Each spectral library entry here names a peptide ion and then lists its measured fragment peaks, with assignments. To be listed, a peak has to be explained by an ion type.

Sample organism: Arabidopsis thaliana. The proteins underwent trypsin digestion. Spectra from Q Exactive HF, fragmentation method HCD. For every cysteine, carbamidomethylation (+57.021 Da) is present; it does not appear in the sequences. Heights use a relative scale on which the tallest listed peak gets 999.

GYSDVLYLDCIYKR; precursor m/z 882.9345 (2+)
136.08 218 Imm-Y
175.12 595 y1
193.10 392 a2
221.09 319 b2
302.13 153 int. SDV
308.12 146 b3
405.14 156 b4-H2O
423.15 322 b4
466.28 66 y3
494.23 254 a5
504.21 88 b5-H2O
522.21 323 b5
622.33 73 y9++
635.30 153 b6
739.39 401 y5
772.89 142 y12++
854.42 428 y6
967.51 614 y7
1130.57 999 y8
1243.64 686 y9
1342.72 77 y10
Chance of being right: 0.99

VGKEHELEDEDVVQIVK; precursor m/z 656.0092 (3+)
102.06 180 Imm-E
129.10 504 a2
130.09 338 y1-NH3
147.11 671 y1
157.10 106 b2
186.12 67 int. GK
215.14 89 int. EL-CO
228.13 103 int. VQ
243.13 70 int. EL
245.08 179 int. ED
246.18 424 y2
267.11 96 int. EH
340.67 176 b6++
341.22 163 int. VQI
359.27 257 y3
360.10 65 int. DED
397.21 402 b7++
452.73 64 b8-H2O++
461.73 381 b8++
487.32 427 y4
519.25 614 b9++
583.77 222 b10++
586.39 999 y5
632.28 94 b11-H2O++
641.28 511 b11++
650.34 91 parent-NH3+++
680.34 255 b6
681.81 67 b12-H2O++
685.46 412 y6
690.82 395 b12++
740.36 100 b13++
793.42 172 b7
800.49 619 y7
804.38 96 b14++
922.46 172 b8
924.97 67 y16-H2O++
929.53 264 y8
933.97 317 y16++
1037.49 75 b9
1044.56 430 y9
1173.60 197 y10
1281.56 190 b11
Chance of being right: 0.99